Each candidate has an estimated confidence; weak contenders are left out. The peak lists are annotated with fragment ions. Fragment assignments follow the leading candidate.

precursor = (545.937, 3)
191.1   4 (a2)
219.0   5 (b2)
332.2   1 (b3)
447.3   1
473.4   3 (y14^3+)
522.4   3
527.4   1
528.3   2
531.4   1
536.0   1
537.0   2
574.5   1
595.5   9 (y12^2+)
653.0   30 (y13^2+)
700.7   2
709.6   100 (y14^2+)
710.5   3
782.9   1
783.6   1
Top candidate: AFLDGAAAEDKNATNK
Confidence in the match: good
PTMs: none
Chemical formula: C69H110N20O26
Explained intensity: 88%
Bond coverage: 3 of 15
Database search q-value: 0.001
Source protein: Glucose-6-phosphate isomerase (pgi, A0A1M5WR47)
Residues: 294-309
Protein's organism: Butyrivibrio fibrisolvens
Observed mass: 1634.789 Da

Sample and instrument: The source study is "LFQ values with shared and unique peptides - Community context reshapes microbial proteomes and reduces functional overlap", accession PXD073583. Experimental condition: medium: YCFA medium. The protein sample was treated with trypsin for digestion. These are CID spectra. Expect fragment mass errors of up to 0.5 m/z.